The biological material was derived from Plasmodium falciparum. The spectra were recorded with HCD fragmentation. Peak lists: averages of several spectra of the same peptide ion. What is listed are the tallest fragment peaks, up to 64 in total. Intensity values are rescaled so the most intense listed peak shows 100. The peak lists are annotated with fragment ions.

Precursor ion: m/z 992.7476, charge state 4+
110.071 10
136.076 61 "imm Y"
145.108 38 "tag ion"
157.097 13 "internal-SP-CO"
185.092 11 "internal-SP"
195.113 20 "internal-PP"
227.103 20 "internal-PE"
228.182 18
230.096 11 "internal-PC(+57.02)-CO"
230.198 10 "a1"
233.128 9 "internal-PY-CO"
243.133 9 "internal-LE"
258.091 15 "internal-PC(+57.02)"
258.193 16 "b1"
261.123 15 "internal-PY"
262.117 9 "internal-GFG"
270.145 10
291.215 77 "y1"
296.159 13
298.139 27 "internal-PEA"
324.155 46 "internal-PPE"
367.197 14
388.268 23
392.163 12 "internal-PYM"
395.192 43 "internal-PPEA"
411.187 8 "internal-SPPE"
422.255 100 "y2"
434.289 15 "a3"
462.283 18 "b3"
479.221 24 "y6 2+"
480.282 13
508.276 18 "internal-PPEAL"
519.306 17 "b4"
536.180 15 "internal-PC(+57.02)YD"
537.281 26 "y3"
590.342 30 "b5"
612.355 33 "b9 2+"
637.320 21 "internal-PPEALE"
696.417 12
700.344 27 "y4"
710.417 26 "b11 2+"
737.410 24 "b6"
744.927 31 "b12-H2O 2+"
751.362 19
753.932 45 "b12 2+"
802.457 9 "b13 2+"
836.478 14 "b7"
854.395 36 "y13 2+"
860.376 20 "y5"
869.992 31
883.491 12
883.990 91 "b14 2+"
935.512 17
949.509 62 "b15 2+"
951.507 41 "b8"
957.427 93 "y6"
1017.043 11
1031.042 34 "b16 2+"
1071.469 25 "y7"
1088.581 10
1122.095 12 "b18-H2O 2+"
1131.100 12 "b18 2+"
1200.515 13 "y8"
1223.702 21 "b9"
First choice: (+144.10)-IGFGAFVDK(+144.10)PVSPYMYISPPEALENPC(+57.02)YDMK(+144.10), 0.99
Modified residues: an iTRAQ 4-plex tag on the N-terminus, an iTRAQ 4-plex tag on K9, carbamidomethylation on C27 and an iTRAQ 4-plex tag on K31; Chemical formula: C175[13C]9H275N38[15N]3O50S3; Theoretical neutral mass: 3966.9612 Da; Intensity explained: 87%; Residues whose order the peaks leave open: G2-F3, P10-V11, I17-S18, P19-L23